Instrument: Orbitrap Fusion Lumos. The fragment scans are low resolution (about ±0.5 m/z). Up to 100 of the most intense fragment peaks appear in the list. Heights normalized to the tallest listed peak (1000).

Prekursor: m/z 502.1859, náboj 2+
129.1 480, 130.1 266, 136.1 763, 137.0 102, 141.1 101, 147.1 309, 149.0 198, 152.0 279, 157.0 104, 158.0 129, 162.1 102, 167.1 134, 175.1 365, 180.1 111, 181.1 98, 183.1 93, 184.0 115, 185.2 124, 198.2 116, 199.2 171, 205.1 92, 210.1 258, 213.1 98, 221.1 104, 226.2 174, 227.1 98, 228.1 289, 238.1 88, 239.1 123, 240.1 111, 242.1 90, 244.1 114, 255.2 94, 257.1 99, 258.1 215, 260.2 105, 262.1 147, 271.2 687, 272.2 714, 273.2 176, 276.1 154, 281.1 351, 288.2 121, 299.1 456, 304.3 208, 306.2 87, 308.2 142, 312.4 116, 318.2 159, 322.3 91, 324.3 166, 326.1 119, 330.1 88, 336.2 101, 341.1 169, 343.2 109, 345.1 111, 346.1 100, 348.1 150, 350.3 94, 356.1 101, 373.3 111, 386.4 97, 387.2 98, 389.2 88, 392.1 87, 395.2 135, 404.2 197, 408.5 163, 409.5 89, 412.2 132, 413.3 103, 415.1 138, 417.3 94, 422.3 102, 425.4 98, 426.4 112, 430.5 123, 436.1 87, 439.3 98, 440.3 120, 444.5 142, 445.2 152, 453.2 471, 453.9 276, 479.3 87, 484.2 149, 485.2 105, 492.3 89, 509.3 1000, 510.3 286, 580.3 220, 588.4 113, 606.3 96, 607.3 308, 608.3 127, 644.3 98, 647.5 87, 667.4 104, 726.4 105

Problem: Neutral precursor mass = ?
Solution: The calculation (m/z − 1.00728) × 2 returns 1002.357 Da.

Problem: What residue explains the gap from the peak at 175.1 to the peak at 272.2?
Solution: Gap of 97.1 observed, consistent with residue mass 97.1 for proline (P).

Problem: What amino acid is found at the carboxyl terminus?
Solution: Arginine, R.

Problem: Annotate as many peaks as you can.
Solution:
509.3,y5-H3PO4
272.2,y2
453.2,prec-H3PO4^2
299.1,b4-H3PO4
175.1,y1
607.3,y5
228.1,b3-H3PO4
580.3,y6-H3PO4
341.1,y3-H3PO4
412.2,y4-H3PO4
608.3,y5 13C
239.1,b2
326.1,b3
221.1,b2-H2O
667.4,y7-H3PO4
141.1,b2-H3PO4

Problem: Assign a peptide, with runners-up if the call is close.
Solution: S[Phospho]ASAPAS[Phospho]PR, highly likely

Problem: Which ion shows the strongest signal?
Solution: m/z 509.3 is due to y5-H3PO4, that is, the last 5 residues (PASPR), charge 1+ after loss of phosphoric acid.

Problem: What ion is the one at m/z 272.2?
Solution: The m/z 272.2 peak is y2, meaning the last 2 residues (PR), charge 1+.

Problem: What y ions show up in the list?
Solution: y1, y2 and y5.